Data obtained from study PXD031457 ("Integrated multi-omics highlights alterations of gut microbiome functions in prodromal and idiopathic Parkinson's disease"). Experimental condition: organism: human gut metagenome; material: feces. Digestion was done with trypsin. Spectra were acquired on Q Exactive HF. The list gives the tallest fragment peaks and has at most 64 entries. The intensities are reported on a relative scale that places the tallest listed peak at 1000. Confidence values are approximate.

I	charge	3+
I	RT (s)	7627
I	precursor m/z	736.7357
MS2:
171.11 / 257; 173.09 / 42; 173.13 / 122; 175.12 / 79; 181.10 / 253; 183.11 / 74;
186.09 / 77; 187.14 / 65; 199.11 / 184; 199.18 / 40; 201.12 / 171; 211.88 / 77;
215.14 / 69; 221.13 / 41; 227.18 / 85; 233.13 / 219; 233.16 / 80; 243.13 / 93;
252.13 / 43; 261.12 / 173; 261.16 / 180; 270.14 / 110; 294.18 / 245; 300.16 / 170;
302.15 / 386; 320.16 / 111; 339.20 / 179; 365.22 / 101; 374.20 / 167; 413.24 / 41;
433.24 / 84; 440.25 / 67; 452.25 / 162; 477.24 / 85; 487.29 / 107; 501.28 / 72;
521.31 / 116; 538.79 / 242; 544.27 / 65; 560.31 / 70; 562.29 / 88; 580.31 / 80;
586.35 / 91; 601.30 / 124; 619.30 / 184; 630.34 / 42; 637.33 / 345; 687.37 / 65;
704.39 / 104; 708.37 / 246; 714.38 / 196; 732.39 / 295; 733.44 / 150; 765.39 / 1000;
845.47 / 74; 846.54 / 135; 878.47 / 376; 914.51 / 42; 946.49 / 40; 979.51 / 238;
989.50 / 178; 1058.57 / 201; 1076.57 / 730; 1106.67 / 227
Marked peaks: 294.18 -> y2 +FK; 365.22 -> y3 +A; 183.11 -> y3(2+); 452.25 -> y4 +S; 580.31 -> y5 +Q; 637.33 -> y6 +G; 708.37 -> y7 +A; 765.39 -> y8 +G; 878.47 -> y9 +L; 979.51 -> y10 +T; 1076.57 -> y11 +P; 538.79 -> y11(2+); 173.09 -> b2 +AT; 320.16 -> b3 +F; 433.24 -> b4 +L; 562.29 -> b5 +E; 619.30 -> b6 +G; 732.39 -> b7 +I; 845.47 -> b8 +I; 1058.57 -> y11-18; 630.34 -> y13-17(2+); 302.15 -> b3-18; 544.27 -> b5-18; 601.30 -> b6-18; 714.38 -> b7-18; 914.51 -> b9-18; 171.11 -> internal GI; 173.13 -> internal IS-28; 181.10 -> internal PT-18; 186.09 -> internal GQ; 187.14 -> internal TL-28; 199.11 -> internal PT; 199.18 -> internal II-28; 201.12 -> internal IS; 215.14 -> internal TL; 227.18 -> internal II; 233.16 -> internal FL-28; 243.13 -> internal LE; 261.16 -> internal FL; 300.16 -> internal LEG; 413.24 -> internal LEGI; 440.25 -> internal PTLGA
Match: ATFLEGIISSLPTLGAGQSAFK
Est. probability: 0.99
PTMs: none
Formula: C101H162N24O31
Mass error: +0.7 ppm
Explained intensity: 75%